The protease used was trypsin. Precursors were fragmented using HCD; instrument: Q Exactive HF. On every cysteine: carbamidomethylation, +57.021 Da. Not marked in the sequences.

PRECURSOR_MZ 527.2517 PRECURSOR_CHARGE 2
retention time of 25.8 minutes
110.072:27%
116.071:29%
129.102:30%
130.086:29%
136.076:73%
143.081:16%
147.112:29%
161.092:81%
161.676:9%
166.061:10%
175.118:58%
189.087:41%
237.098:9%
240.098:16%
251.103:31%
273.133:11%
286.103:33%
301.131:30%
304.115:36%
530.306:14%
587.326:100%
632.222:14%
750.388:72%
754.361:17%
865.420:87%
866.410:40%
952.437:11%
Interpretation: TSDYGNQLR (confidence 99%)
Explained intensity: 64%; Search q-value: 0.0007; Observed mass: 1052.489 Da; Order not fixed by the main ion series: N6-L8
Annotation:
587.326 → y5
865.420 → y7
161.092 → a2
136.076 → Y immonium
750.388 → y6
175.118 → y1
189.087 → b2
304.115 → b3
286.103 → b3-H2O
530.306 → y4
952.437 → y8